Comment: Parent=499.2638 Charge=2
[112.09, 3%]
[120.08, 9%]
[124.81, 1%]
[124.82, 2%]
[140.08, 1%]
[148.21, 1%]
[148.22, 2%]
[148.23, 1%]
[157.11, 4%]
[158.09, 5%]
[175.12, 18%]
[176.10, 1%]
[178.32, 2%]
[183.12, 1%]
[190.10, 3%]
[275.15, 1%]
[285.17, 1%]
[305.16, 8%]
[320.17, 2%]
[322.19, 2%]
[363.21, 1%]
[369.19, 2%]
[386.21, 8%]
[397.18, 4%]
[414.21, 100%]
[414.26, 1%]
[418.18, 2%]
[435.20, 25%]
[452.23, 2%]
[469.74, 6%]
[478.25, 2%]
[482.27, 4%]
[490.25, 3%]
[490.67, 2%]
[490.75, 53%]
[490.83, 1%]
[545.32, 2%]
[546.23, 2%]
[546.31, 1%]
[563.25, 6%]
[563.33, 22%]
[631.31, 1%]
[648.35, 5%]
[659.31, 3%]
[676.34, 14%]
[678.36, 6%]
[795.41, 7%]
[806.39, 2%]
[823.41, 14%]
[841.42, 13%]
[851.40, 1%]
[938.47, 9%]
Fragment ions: {"y(1)": 175.12, "y(2)": 322.19, "y(4)": 563.33, "y(5)": 678.36, "y(6)": 841.42, "b(2)": 320.17, "b(3)": 435.20, "b(4)": 563.25, "b(5)": 676.34, "b(6)": 823.41, "y(1)-H2O": 157.11, "y(1)-NH3": 158.09, "y(2)-NH3": 305.16, "y(4)-H2O": 545.32, "y(4)-NH3": 546.31, "b(3)-NH3": 418.18, "b(4)-NH3": 546.23, "b(5)-NH3": 659.31, "b(6)-NH3": 806.39, "a(5)": 648.35, "a(6)": 795.41, "parent-H2O++": 490.25, "parent-NH3++": 490.75, "Imm-R-NH3": 112.09, "Imm-F": 120.08}
Proposed peptide: RYDQIFR, probability 0.99
Precursor mass error: -1.1 ppm | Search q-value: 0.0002

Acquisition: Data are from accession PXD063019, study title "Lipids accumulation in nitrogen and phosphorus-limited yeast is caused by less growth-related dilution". The study covers Yarrowia lipolytica and Rhodotorula toruloides. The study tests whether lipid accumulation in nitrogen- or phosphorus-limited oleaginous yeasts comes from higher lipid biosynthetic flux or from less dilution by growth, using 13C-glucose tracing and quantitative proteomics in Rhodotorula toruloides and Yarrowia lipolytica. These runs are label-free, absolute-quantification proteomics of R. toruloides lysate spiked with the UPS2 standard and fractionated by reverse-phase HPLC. Conditions of this sample: strain: IFO0880; material: cells; method: label-free data-dependent acquisition, Orbitrap Fusion Lumos. Peptides were produced with trypsin as the protease. MS2 fragmentation method: HCD.